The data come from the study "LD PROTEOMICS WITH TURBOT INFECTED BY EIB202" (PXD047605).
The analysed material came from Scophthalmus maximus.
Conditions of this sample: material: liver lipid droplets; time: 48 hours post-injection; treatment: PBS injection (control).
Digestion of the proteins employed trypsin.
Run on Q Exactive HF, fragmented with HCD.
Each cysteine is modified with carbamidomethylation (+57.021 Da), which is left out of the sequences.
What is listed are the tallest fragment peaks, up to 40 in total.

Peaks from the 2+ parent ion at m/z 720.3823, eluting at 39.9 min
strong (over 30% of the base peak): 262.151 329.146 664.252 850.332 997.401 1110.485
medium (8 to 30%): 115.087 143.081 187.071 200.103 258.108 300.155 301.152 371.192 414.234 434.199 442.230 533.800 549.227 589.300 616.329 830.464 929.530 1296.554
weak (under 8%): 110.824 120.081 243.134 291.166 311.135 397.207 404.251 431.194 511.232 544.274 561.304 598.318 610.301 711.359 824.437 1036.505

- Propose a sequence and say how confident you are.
  - MLEHVTLPDISGK, 99%

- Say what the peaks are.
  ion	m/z
y3	291.166
y4	404.251
y6	616.329
y8	830.464
y9	929.530
y10²⁺	533.800
y11²⁺	598.318
b4	511.232
b5	610.301
b6	711.359
b7	824.437
b9	1036.505
y6-NH3²⁺	300.155
Probably co-isolated: AAGELFWDDGDSR, charge 2, m/z 719.81; its peaks: b2 143.081, b3 200.103, y2 262.151, b4 329.146, y4 434.199, b5 442.230, y5 549.227, b6 589.300, y6 664.252, y7 850.332, y8 997.401, y9 1110.485, y11 1296.554